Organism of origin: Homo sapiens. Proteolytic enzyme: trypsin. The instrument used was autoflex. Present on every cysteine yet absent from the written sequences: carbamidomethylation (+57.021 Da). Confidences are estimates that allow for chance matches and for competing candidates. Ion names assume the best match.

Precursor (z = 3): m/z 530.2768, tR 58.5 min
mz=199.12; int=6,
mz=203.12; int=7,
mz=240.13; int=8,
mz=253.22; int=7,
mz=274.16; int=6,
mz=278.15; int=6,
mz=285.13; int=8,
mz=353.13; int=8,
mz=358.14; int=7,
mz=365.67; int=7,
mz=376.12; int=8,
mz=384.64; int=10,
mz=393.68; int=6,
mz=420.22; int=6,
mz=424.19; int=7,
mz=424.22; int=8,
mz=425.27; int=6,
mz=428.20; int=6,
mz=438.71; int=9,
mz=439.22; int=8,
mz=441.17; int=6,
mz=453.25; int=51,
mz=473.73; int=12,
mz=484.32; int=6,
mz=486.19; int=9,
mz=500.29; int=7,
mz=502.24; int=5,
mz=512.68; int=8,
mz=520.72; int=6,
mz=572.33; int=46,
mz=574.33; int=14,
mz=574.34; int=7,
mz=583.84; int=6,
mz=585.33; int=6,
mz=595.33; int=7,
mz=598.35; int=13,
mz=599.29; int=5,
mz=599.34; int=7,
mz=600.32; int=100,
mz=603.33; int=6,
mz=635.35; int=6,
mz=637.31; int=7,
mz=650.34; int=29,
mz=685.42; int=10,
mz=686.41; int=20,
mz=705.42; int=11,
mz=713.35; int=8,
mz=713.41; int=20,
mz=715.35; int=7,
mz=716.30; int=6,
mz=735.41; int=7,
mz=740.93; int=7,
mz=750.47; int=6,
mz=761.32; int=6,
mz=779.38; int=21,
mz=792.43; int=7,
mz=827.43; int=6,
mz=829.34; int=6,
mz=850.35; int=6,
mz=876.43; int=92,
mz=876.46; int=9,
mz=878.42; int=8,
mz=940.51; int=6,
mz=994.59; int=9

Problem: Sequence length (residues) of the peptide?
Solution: Its length is 14 residues.

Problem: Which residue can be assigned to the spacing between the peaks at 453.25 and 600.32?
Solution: That is a gap of 147.07, so it matches phenylalanine (F) (residue mass 147.07).

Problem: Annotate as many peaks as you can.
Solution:
- b5, 600.32
- y8, 876.43
- b4, 453.25
- a5, 572.33
- y6, 650.34
- y7, 779.38
- b6, 713.41
- a6, 685.42
- b13-NH3^2+, 713.35
- y2, 278.15
- y4, 420.22

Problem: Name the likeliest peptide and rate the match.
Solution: RPAQFLPEMVAAMK [very strong]

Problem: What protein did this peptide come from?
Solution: Leucine-rich repeat-containing protein 41 (LRRC41, Q15345), residues 686 to 699.

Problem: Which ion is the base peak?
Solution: mz=600.32; ion=b5; description=the first 5 residues (RPAQF), charge 1+

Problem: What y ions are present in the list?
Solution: y2, y4, y6, y7 and y8.

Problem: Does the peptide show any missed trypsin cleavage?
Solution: No.